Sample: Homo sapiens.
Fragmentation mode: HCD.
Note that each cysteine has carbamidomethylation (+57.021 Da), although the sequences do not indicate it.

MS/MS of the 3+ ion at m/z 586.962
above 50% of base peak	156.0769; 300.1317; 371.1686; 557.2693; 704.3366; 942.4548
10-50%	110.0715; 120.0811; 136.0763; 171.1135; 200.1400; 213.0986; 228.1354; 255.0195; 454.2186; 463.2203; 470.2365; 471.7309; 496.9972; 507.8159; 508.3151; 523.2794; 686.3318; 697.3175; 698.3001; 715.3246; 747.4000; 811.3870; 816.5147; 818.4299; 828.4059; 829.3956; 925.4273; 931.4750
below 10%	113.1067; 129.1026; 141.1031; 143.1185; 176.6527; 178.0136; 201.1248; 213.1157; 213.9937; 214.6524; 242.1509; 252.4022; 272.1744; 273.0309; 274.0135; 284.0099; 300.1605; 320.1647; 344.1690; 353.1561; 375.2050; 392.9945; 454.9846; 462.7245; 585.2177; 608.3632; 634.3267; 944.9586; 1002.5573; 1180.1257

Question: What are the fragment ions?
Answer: y1 +H at 156.0769 | y2 +G at 213.0986 | y3 +S at 300.1317 | y4 +A at 371.1686 | y5 +V at 470.2365 | y6 +S at 557.2693 | y7 +F at 704.3366 | b6 at 715.3246 | b7 +I at 828.4059 | b8 +N at 942.4548 | b8²⁺ at 471.7309 | y4-H2O at 353.1561 | y7-H2O at 686.3318 | b5-NH3 at 585.2177 | b6-H2O at 697.3175 | b6-NH3 at 698.3001 | b7-NH3 at 811.3870 | b8-NH3 at 925.4273 | b8-H2O²⁺ at 462.7245 | b8-NH3²⁺ at 463.2203 | int VA-CO at 143.1185 | int VA at 171.1135 | int IN-CO at 200.1400 | int IN at 228.1354 | int NIF at 375.2050 | immonium H at 110.0715 | immonium F at 120.0811

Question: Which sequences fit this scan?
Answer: QDKDDIINIFSVASGH
Estimated probability: 99%

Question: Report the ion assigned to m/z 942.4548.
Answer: What appears at m/z 942.4548 is b8, namely the first 8 residues (QDKDDIIN), charge 1+.

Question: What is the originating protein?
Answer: UDP-glucose:glycoprotein glucosyltransferase 1 (UGGT1, Q9NYU2), residues 1250 to 1265.

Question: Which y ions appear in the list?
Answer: y1, y2, y3, y4, y5, y6 and y7.

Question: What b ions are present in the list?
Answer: b6, b7 and b8.